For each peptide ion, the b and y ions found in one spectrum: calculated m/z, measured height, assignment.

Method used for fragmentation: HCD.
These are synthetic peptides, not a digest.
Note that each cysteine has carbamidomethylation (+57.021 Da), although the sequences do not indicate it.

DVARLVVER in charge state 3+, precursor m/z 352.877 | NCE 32
m/z 175.119, Int. 38 y1
m/z 215.103, Int. 4 b2
m/z 304.162, Int. 11 y2
m/z 386.245, Int. 4 y6++
m/z 403.230, Int. 29 y3
m/z 421.764, Int. 100 y7++
m/z 442.241, Int. 10 b4
m/z 471.298, Int. 7 y8++
m/z 502.298, Int. 15 y4
m/z 555.325, Int. 4 b5
m/z 615.382, Int. 18 y5

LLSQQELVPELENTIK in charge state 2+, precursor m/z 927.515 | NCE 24
m/z 227.175, Int. 5 b2
m/z 314.207, Int. 1 b3
m/z 442.266, Int. 2 b4
m/z 475.287, Int. 2 y4
m/z 570.325, Int. 4 b5
m/z 604.330, Int. 3 y5
m/z 699.367, Int. 8 b6
m/z 717.414, Int. 3 y6
m/z 770.914, Int. 2 y13++
m/z 812.451, Int. 9 b7
m/z 814.430, Int. 2 y14++
m/z 911.520, Int. 19 b8
m/z 943.509, Int. 100 y8
m/z 1042.578, Int. 20 y9
m/z 1155.662, Int. 14 y10
m/z 1284.705, Int. 11 y11
m/z 1412.763, Int. 6 y12
m/z 1627.854, Int. 2 y14

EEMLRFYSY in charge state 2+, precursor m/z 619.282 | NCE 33
m/z 182.081, Int. 100 y1
m/z 259.092, Int. 35 b2
m/z 269.113, Int. 73 y2
m/z 390.133, Int. 5 b3
m/z 432.177, Int. 2 y3
m/z 659.318, Int. 21 b5
m/z 735.346, Int. 35 y5
m/z 806.387, Int. 14 b6
m/z 848.430, Int. 38 y6
m/z 969.450, Int. 22 b7
m/z 979.471, Int. 62 y7
m/z 1056.482, Int. 12 b8
m/z 1108.513, Int. 6 y8

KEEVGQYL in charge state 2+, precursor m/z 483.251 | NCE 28
m/z 132.102, Int. 68 y1
m/z 258.145, Int. 6 b2
m/z 272.142, Int. 1 b5++
m/z 295.165, Int. 83 y2
m/z 336.172, Int. 8 b6++
m/z 387.187, Int. 9 b3
m/z 417.703, Int. 3 b7++
m/z 480.245, Int. 2 y4
m/z 486.256, Int. 23 b4
m/z 543.277, Int. 12 b5
m/z 579.314, Int. 1 y5
m/z 671.336, Int. 100 b6
m/z 834.399, Int. 49 b7

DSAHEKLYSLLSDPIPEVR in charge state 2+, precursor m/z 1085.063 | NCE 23
m/z 175.119, Int. 6 y1
m/z 274.187, Int. 6 y2
m/z 500.283, Int. 30 y4
m/z 540.205, Int. 6 b5
m/z 668.300, Int. 6 b6
m/z 710.420, Int. 100 y6
m/z 781.384, Int. 15 b7
m/z 825.446, Int. 6 y7
m/z 912.479, Int. 12 y8
m/z 944.447, Int. 12 b8
m/z 948.515, Int. 6 y16++
m/z 984.033, Int. 6 y17++
m/z 1025.563, Int. 9 y9
m/z 1027.549, Int. 36 y18++
m/z 1031.479, Int. 9 b9
m/z 1144.563, Int. 12 b10
m/z 1225.679, Int. 15 y11
m/z 1257.647, Int. 12 b11
m/z 1344.679, Int. 3 b12
m/z 1388.742, Int. 12 y12
m/z 1459.706, Int. 52 b13
m/z 1501.826, Int. 12 y13
m/z 1669.843, Int. 6 b15

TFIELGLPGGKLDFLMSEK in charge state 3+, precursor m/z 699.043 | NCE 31
m/z 147.113, Int. 8 y1
m/z 249.123, Int. 50 b2
m/z 276.155, Int. 2 y2
m/z 362.207, Int. 7 b3
m/z 363.187, Int. 8 y3
m/z 491.250, Int. 7 b4
m/z 494.228, Int. 5 y4
m/z 584.308, Int. 2 y10++
m/z 604.334, Int. 2 b5
m/z 607.312, Int. 3 y5
m/z 612.818, Int. 2 y11++
m/z 661.356, Int. 100 b6
m/z 717.887, Int. 9 y13++
m/z 746.397, Int. 29 y14++
m/z 754.380, Int. 6 y6
m/z 802.939, Int. 31 y15++
m/z 867.461, Int. 28 y16++
m/z 869.407, Int. 5 y7
m/z 924.003, Int. 30 y17++
m/z 982.491, Int. 7 y8
m/z 997.537, Int. 3 y18++
m/z 1110.586, Int. 1 y9
m/z 1167.608, Int. 2 y10
m/z 1224.629, Int. 4 y11
m/z 1321.682, Int. 39 y12
m/z 1491.788, Int. 1 y14

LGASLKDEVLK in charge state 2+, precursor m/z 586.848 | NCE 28
m/z 147.113, Int. 100 y1
m/z 171.113, Int. 15 b2
m/z 242.150, Int. 6 b3
m/z 260.197, Int. 58 y2
m/z 329.182, Int. 5 b4
m/z 466.277, Int. 14 y8++
m/z 488.308, Int. 6 y4
m/z 501.795, Int. 19 y9++
m/z 513.795, Int. 4 b10++
m/z 530.306, Int. 40 y10++
m/z 603.335, Int. 7 y5
m/z 685.388, Int. 4 b7
m/z 731.430, Int. 16 y6
m/z 814.430, Int. 7 b8
m/z 844.514, Int. 9 y7
m/z 913.499, Int. 69 b9
m/z 931.546, Int. 20 y8
m/z 1002.583, Int. 7 y9
m/z 1026.583, Int. 71 b10
m/z 1059.604, Int. 6 y10